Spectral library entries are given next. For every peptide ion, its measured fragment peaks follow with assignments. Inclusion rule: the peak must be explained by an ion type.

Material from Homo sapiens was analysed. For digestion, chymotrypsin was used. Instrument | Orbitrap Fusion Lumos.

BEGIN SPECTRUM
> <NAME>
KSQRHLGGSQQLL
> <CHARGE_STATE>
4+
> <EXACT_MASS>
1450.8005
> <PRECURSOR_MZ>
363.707
Peak;Product m/z;rel. int.;Ion
1;101.071;69;immonium Q
2;110.071;12;immonium H
3;132.102;79;y1
4;198.087;14;internal SQ-H2O
5;216.097;8;internal SQ
6;245.185;9;y2
7;251.149;4;internal HL
8;273.119;4;internal GSQ
9;310.664;7;b5-NH3^2+
10;317.843;11;b9^3+
11;319.180;7;b5^2+
12;360.527;15;b10^3+
13;366.716;5;b6-H2O^2+
14;367.209;5;b6-NH3^2+
15;375.720;20;b6^2+
16;395.722;4;b7-NH3^2+
17;404.232;12;b7^2+
18;423.738;8;b8-H2O^2+
19;424.232;17;b8-NH3^2+
20;432.743;50;b8^2+
21;467.253;58;b9-H2O^2+
22;476.260;100;b9^2+
23;500.294;8;b4
24;509.259;4;internal SQRH
25;531.284;26;b10-H2O^2+
26;540.287;70;b10^2+
27;595.306;4;b11-H2O^2+
28;595.801;5;b11-NH3^2+
29;604.315;11;b11^2+
30;609.352;4;a5
31;620.322;6;b5-NH3
32;637.352;8;b5
33;750.432;12;b6
34;1051.567;4;a10
35;1079.557;6;b10
END SPECTRUM
Probability correct: 0.99